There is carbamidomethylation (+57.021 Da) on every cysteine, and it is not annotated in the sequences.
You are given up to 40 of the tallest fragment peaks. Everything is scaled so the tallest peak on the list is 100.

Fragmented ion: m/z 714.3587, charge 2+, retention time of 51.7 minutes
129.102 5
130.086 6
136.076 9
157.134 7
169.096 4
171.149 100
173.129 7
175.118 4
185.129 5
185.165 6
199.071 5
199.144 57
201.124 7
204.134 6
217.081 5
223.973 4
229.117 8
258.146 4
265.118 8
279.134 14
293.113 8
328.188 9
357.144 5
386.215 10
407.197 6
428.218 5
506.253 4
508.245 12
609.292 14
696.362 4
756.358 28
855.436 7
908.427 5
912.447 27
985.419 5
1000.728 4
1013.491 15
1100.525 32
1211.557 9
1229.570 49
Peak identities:
129.102: y1-18
130.086: y1-17
171.149: a2
199.071: internal ES-18
199.144: b2
201.124: internal VE-28
217.081: internal ES
229.117: internal VE
258.146: y2-18
328.188: b3
407.197: y3
428.218: y7^2
508.245: y4
609.292: y5
756.358: y6
855.436: y7
912.447: y8
1013.491: y9
1100.525: y10
1211.557: y11-18
1229.570: y11
Call: VVESTGVFTTMEK (99%)
Elemental formula: C62H102N14O22S | Explained intensity: 77% | Backbone bonds with an ion: 9 of 12 | Observed mass: 1426.703 Da | Peptide ends: one end was not made by the enzyme

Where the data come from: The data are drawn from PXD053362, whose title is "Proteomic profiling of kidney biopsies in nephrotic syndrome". Taxonomy: Homo sapiens. Conditions of this sample: material: laser-microdissected kidney biopsy tissue (FFPE); clinical group: idiopathic nephrotic syndrome. Proteins were digested with trypsin. The peptide ions were fragmented by HCD; the mass spectrometer was Orbitrap Exploris 480.